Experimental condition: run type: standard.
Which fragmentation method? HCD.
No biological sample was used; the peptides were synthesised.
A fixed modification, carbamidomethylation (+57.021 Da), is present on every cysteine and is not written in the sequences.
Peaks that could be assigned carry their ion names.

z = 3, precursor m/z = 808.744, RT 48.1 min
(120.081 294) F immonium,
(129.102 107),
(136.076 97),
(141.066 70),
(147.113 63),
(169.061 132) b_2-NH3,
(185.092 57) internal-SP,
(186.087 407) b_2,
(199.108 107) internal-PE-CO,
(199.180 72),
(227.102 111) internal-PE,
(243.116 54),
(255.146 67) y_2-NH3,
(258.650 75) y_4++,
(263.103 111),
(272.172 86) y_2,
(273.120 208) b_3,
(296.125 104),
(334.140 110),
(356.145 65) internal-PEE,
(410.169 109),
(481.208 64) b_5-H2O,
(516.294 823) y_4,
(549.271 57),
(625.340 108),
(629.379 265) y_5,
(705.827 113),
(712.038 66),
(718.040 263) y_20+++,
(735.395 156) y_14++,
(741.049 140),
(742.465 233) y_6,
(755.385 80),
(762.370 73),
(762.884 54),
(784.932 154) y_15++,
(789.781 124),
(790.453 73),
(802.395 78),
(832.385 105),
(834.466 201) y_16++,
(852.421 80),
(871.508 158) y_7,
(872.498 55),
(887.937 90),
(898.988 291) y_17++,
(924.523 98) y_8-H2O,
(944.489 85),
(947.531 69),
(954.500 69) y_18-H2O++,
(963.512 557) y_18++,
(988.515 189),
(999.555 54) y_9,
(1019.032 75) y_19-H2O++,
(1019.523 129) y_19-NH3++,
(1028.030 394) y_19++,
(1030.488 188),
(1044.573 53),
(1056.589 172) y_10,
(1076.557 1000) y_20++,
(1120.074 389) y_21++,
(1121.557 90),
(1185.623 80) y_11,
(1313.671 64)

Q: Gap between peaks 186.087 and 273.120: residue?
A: Gap: 87.033 | Match: serine (S) | Residue mass: 87.032

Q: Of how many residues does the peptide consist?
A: It has 23 residues.

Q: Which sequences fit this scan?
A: ANSPEEEVVRGAEGGAELLPFPR
Certainty: confident